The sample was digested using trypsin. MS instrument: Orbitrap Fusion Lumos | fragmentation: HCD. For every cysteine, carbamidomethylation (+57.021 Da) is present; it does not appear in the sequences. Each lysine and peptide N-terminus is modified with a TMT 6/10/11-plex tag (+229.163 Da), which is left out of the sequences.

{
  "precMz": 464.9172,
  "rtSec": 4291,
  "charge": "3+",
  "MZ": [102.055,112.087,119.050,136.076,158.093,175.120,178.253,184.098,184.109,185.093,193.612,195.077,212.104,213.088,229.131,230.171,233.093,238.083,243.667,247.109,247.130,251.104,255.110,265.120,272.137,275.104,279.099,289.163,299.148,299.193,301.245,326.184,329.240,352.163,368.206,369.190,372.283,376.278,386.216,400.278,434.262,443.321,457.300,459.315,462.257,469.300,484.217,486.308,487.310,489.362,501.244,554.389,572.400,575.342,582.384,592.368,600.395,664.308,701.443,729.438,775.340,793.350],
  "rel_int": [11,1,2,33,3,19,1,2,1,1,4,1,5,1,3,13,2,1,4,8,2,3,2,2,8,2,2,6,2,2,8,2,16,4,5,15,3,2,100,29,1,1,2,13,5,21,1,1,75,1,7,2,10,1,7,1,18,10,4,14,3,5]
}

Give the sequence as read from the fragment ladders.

Given a precursor m/z of 464.9172 and a charge of 3+, the neutral mass equals 1391.730 Da.

Reading from the C-terminal end, the y series starts at water plus a proton (19.018):
y1 175.120: +156.102 = R
y2 289.163: +114.043 = N
y3 386.216: +97.053 = P
y4 501.244: +115.028 = D
y5 664.308: +163.064 = Y
y6 793.350: +129.042 = E
Delta mass, final y ion to intact peptide (MH+): 599.39 = residues not identified by this step

b ladder, starting at 1.007 for a proton, read from the N-terminus:
b1 329.240: +328.233 = V with the terminal +229.16
b2 400.278: +71.038 = A
b3 487.310: +87.032 = S
b4 600.395: +113.085 = L/I
b5 729.438: +129.043 = E

Peptide: VASIEYDPNR | calculated mass: 1391.725 Da. The masses do not tell L from I, so that choice is not read from the ladders.

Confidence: very strong
What each peak is: imm. E 102.055, imm. R-17 112.087, imm. Y 136.076, y1-17 158.093, y1 175.120, internal PN-28 184.109, internal DP-28 185.093, y3^2+ 193.612, internal PN 212.104, internal DP 213.088, intact tag 230.171, internal YD-28 251.104, y2-17 272.137, internal YD 279.099, y2 289.163, a1 301.245, b1 329.240, y3-18 368.206, y3-17 369.190, a2 372.283, y3 386.216, b2 400.278, a3 459.315, b3-18 469.300, y4-17 484.217, b3 487.310, y4 501.244, a4 572.400, b4-18 582.384, b4 600.395, y5 664.308, a5 701.443, b5 729.438, y6-18 775.340, y6 793.350